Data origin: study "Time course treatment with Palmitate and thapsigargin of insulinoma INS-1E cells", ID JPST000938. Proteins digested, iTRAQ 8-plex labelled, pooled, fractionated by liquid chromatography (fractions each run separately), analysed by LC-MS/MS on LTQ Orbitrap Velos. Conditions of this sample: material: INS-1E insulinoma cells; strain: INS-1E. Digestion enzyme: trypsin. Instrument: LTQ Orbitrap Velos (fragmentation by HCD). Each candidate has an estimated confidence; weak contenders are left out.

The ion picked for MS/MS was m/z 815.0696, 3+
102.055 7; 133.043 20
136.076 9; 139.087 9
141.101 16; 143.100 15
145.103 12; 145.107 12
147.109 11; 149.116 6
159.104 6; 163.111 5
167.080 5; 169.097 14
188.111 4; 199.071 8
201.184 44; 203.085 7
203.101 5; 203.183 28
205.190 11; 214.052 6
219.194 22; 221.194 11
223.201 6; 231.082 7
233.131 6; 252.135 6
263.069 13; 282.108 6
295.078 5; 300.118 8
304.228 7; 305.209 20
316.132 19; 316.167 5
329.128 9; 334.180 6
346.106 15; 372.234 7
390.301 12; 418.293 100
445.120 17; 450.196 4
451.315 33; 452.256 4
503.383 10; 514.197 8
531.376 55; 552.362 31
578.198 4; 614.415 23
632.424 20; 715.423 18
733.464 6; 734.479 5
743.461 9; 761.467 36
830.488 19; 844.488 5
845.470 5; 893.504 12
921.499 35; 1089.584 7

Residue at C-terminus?
Lysine (K).

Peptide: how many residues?
Length: 15 residues.

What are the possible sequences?
(+304.21)-LLTEC(+57.02)PAM(+15.99)M(+15.99)DTEYTK(+304.21) (near certain, 99%)

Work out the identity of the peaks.
102.055 imm. E, 133.043 imm. C(cam), 136.076 imm. Y, 141.101 int. PA-CO, 169.097 int. PA, 263.069 int. M(+15.99)D, 295.078 int. M(+15.99)M(+15.99), 305.209 whole tag, 316.132 int. PAM(+15.99), 329.128 int. C(+57.02)PA, 390.301 a1, 418.293 b1, 451.315 y1, 503.383 a2, 531.376 b2, 552.362 y2, 578.198 int. PAM(+15.99)M(+15.99)D, 614.415 b3-H2O, 632.424 b3, 715.423 y3, 733.464 a4, 734.479 a4 isotope, 743.461 b4-H2O, 761.467 b4, 893.504 a5, 921.499 b5, 1089.584 b7

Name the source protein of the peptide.
Exportin-2 (Cse1l, A0ABK0L107, Rattus norvegicus), residues 849 to 863.

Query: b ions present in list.
b1, b2, b3, b4, b5 and b7.

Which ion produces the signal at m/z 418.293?
That peak, m/z 418.293, is b1: the first residue (L), charge 1+.